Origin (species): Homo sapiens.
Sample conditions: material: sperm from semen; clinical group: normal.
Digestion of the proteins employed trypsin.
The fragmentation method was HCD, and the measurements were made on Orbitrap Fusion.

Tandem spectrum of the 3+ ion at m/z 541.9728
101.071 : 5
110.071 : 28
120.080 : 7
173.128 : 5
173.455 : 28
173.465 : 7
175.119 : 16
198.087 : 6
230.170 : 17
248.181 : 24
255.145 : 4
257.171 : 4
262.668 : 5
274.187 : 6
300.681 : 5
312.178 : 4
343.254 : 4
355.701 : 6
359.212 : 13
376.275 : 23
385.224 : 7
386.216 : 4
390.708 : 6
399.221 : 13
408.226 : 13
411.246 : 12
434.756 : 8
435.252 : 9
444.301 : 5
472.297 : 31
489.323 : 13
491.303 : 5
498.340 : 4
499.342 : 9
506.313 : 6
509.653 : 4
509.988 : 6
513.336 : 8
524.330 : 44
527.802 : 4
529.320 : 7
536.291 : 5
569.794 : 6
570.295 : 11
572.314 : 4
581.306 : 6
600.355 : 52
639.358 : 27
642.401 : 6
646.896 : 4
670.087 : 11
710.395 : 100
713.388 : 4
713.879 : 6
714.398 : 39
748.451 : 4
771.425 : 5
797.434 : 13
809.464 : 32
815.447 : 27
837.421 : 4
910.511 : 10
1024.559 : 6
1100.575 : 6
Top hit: [TMT6plex]-ELQNTVAN[Deamidated]LHVR
Probability: 0.99
Chemical formula: C67[13C]4H119N20[15N]O22; Precursor mass error: +1.4 ppm; Explained intensity: 63%; Backbone bonds with an ion: 11 of 11; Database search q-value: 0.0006; From protein: Secretory carrier-associated membrane protein 2 (SCAMP2, O15127); Residues: 105-116; Species: Homo sapiens; Neutral mass: 1622.897 Da
Ions assigned: y1 175.119; y2 274.187; y3 411.246; y4 524.330; y4^2+ 262.668; y5 639.358; y6 710.395; y6^2+ 355.701; y7 809.464; y8 910.511; y9 1024.559; b1 359.212; b2 472.297; b3 600.355; b4 714.398; b5 815.447; b8 1100.575; b5-18 797.434; a2 444.301; precursor-17^3+ 536.291; VAN[Deamidated]L internal 399.221; imm Q 101.071; imm H 110.071; tag ion 230.170